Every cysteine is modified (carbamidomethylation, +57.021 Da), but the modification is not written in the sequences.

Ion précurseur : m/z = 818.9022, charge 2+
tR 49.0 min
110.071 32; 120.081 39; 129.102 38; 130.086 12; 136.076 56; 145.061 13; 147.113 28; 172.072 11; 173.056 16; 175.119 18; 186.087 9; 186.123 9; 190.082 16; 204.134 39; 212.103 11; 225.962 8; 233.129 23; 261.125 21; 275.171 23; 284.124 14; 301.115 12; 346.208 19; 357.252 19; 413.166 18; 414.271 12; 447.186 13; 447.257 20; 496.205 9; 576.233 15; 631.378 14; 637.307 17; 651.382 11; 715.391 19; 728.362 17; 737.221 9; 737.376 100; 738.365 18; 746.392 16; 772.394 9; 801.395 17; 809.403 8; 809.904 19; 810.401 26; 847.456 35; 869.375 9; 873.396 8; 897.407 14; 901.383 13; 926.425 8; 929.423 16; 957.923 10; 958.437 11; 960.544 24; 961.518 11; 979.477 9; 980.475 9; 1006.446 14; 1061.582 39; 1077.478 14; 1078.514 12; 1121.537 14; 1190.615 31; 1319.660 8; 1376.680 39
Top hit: YPGEETLTDALTAAGK, fairly high, 90%
Modifications: none
Molecular formula: C71H113N17O27
Calculated monoisotopic mass: 1635.7992 Da
Intensity explained: 61%
Bonds covered: 15 of 15
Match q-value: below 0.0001
Order taken from the database: none
Peaks accounted for: 129.102 y1-H2O | 130.086 y1-NH3 | 136.076 imm(Y) | 147.113 y1 | 186.123 y2-H2O | 204.134 y2 | 233.129 a2 | 261.125 b2 | 275.171 y3 | 284.124 int(PGE) | 346.208 y4 | 413.166 int(PGEE) | 447.186 b4 | 447.257 y5 | 576.233 b5 | 631.378 y7 | 728.362 y15-H2O^2+ | 737.376 y15^2+ | 746.392 y8 | 809.904 precursor-H2O^2+ | 810.401 precursor-NH3^2+ | 847.456 y9 | 873.396 b8-H2O | 960.544 y10 | 1006.446 b9 | 1061.582 y11 | 1077.478 b10 | 1190.615 y12 | 1319.660 y13 | 1376.680 y14

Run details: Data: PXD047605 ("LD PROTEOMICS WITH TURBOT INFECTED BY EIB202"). organism=Scophthalmus maximus. Proteins were subjected to digestion with trypsin. Fragmentation: HCD; instrument: Q Exactive HF.